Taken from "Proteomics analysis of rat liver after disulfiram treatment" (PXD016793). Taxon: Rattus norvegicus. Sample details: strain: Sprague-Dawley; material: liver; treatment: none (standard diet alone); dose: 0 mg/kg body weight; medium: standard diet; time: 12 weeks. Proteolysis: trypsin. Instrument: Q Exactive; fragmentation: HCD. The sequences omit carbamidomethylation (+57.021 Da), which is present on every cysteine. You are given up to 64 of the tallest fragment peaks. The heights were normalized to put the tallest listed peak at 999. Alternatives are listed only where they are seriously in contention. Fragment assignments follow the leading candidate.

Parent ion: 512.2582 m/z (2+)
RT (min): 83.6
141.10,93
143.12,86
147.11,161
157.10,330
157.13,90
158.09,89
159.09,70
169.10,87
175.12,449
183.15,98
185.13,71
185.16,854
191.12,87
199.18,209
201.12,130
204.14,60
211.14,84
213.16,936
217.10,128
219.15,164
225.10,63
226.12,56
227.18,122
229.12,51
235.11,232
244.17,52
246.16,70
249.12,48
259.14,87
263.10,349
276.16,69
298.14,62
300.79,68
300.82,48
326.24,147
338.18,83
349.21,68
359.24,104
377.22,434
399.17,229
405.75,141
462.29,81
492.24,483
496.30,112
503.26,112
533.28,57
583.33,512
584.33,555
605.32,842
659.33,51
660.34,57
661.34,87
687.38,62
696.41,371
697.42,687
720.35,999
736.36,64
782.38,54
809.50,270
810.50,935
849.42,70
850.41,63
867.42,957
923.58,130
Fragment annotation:
  175.12 y1
  276.16 y2
  377.22 y3
  492.24 y4
  605.32 y5
  720.35 y6
  867.42 y7
  157.10 b2
  158.09 y1-NH3
  259.14 y2-NH3
  503.26 parent-H2O++
Assignment: GVFDLDTTR (0.99)
PTMs: none
Cleavages seen: 7 of 8
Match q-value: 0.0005
Another precursor seems to contribute: VLLLSHLAR (2+), giving b2 213.16, y2 246.16, b3 326.24, y3 359.24, y4 496.30, y5 583.33, y6 696.41, y7 809.50